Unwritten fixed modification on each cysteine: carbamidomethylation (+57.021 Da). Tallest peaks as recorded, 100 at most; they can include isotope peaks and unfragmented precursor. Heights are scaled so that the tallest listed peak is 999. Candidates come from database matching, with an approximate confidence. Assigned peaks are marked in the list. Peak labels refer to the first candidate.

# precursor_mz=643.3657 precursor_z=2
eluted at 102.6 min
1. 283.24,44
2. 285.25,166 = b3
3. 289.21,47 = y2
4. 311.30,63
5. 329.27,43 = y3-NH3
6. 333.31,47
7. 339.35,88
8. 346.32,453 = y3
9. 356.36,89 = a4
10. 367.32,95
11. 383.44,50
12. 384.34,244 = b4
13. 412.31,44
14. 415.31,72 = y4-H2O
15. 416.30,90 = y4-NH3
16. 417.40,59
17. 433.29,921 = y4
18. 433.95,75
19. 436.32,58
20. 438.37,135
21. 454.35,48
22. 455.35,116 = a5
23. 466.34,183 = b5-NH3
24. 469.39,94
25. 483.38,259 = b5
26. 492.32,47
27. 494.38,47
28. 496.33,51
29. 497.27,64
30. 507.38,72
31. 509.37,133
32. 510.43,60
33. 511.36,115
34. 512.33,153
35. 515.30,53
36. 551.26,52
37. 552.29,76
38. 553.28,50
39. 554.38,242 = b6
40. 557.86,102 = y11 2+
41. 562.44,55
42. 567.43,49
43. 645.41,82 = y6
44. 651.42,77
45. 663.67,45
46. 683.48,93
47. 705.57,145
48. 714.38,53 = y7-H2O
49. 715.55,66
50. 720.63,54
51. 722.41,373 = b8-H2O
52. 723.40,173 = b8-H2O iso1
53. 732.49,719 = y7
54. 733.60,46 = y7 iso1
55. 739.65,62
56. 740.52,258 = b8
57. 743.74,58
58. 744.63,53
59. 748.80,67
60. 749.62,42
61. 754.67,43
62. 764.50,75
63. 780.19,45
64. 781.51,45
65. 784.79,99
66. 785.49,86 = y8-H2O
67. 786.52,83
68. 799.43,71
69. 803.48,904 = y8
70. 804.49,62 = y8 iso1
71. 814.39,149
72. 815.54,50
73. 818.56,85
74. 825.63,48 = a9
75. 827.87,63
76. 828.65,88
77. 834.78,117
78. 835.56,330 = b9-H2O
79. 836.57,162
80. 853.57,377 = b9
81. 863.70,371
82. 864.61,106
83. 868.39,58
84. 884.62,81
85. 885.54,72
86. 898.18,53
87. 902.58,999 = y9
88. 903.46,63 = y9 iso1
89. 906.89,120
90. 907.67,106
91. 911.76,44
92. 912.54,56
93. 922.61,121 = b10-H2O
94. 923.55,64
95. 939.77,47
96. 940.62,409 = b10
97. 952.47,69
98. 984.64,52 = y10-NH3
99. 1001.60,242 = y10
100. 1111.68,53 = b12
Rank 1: GNLVVASVLSGNR (very strong, 99%)
Modifications: none; Chemical formula: C54H96N18O18; Monoisotopic mass: 1284.7150 Da; Mass error: +1.4 ppm; Share of listed intensity explained: 62%; Bonds covered: 11 of 12; Precursor neutral mass: 1284.717 Da; Residues whose order the peaks leave open: G1-N2

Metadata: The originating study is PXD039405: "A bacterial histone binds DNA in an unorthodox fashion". Peptides were produced with trypsin as the protease. The data were collected using CID fragmentation. Low-resolution MS/MS; allow 0.5 m/z on fragment masses.